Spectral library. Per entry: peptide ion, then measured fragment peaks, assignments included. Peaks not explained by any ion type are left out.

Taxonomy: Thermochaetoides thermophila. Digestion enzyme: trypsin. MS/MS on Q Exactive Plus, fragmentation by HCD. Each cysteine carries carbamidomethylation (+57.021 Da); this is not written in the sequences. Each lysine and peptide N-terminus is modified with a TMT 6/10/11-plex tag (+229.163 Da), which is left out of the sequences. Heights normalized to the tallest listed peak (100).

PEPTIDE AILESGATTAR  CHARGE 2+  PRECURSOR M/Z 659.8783
(112.086 | 5) R-NH3 immonium, (158.092 | 10) y1-NH3, (173.092 | 5) int AT, (175.118 | 62) y1, (229.129 | 15) y2-NH3
(230.169 | 77) intact tag, (246.155 | 7) y2, (273.211 | 31) a1, (301.206 | 85) b1, (330.177 | 15) y3-NH3
(347.203 | 7) y3, (386.295 | 19) a2, (414.290 | 62) b2, (431.223 | 6) y4-NH3, (499.378 | 5) a3
(519.291 | 12) y5, (527.373 | 37) b3, (576.307 | 13) y6, (650.874 | 41) prec-H2O^2, (656.418 | 58) b4
(663.340 | 69) y7, (743.448 | 21) b5, (792.383 | 47) y8, (800.470 | 35) b6, (843.514 | 8) a7
(871.508 | 51) b7, (905.468 | 100) y9, (954.541 | 10) b8-H2O, (972.553 | 31) b8, (1018.551 | 78) y10
(1055.589 | 12) b9-H2O, (1073.606 | 13) b9, (1126.624 | 8) b10-H2O, (1144.629 | 17) b10
Reliability: very high

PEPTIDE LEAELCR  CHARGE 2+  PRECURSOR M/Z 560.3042
(112.087 | 6) R-NH3 immonium, (133.043 | 16) C(cam) immonium, (158.092 | 12) y1-NH3, (175.118 | 45) y1, (230.170 | 44) intact tag
(315.259 | 13) a1, (318.122 | 30) y2-NH3, (335.148 | 5) y2, (343.253 | 18) b1, (431.206 | 8) y3-NH3
(444.300 | 4) a2, (448.233 | 28) y3, (472.295 | 26) b2, (543.332 | 22) b3, (551.298 | 4) prec-H2O^2
(577.277 | 4) y4, (644.382 | 14) a4, (648.312 | 30) y5, (672.376 | 100) b4, (757.466 | 7) a5
(759.348 | 4) y6-H2O, (777.354 | 31) y6, (785.459 | 52) b5, (917.494 | 11) a6, (945.482 | 15) b6
Reliability: very high

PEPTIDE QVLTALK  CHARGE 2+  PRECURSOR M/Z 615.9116
(230.170 | 100) intact tag, (330.233 | 27) a1, (358.228 | 99) b1, (376.275 | 66) y1, (429.302 | 18) a2
(457.296 | 74) b2, (489.359 | 40) y2, (542.385 | 6) a3, (560.396 | 42) y3, (570.381 | 58) b3
(606.907 | 16) prec-H2O^2, (607.402 | 30) prec-NH3^2, (643.434 | 4) y4-H2O, (653.418 | 5) b4-H2O, (661.444 | 71) y4
(671.429 | 38) b4, (724.455 | 10) b5-H2O, (742.466 | 37) b5, (774.528 | 70) y5, (827.555 | 3) a6
(855.549 | 26) b6, (873.598 | 60) y6
Reliability: very high

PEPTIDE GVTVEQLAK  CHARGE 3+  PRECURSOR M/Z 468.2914
(102.055 | 9) E immonium, (230.170 | 29) intact tag, (240.097 | 10) int EQ-H2O, (258.108 | 5) int EQ, (358.264 | 4) a2
(376.274 | 71) y1, (386.259 | 17) b2, (447.311 | 100) y2, (459.312 | 8) a3, (487.306 | 57) b3
(560.395 | 39) y3, (568.364 | 6) b4-H2O, (586.375 | 62) b4, (671.429 | 12) y4-NH3, (687.422 | 7) a5
(688.458 | 7) y4, (715.417 | 50) b5, (815.481 | 6) a6, (825.462 | 3) b6-H2O, (843.475 | 35) b6
Reliability: very high

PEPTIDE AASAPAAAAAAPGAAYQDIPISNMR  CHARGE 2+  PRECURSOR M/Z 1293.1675
(169.096 | 5) int AP, (175.118 | 6) y1, (230.170 | 26) intact tag, (240.133 | 5) int APA, (273.211 | 10) a1
(301.206 | 31) b1, (311.170 | 7) int APAA, (344.247 | 7) a2, (372.243 | 34) b2, (382.207 | 7) int PAAAA
(420.201 | 4) y3, (431.279 | 10) a3, (441.265 | 7) b3-H2O, (453.244 | 5) int PAAAAA, (459.275 | 68) b3
(502.317 | 33) a4, (507.232 | 8) y4, (512.302 | 14) b4-H2O, (530.312 | 100) b4, (627.364 | 6) b5
(670.406 | 8) a6, (698.402 | 30) b6, (700.344 | 10) y6-NH3, (717.369 | 53) y6, (741.444 | 10) a7
(769.438 | 41) b7, (830.454 | 85) y7, (840.477 | 39) b8, (911.514 | 38) b9, (945.481 | 7) y8
(982.549 | 48) b10, (1025.595 | 6) a11, (1053.586 | 50) b11, (1073.541 | 4) y9, (1236.602 | 7) y10
(1278.688 | 7) b14, (1284.166 | 4) prec-H2O^2, (1307.636 | 8) y11, (1515.723 | 5) y14-NH3, (1532.744 | 59) y14
(1585.770 | 4) y15-H2O, (1603.776 | 13) y15, (1674.826 | 10) y16, (1675.829 | 12) y16+i, (1745.859 | 5) y17
(1755.874 | 5) b18
Reliability: very high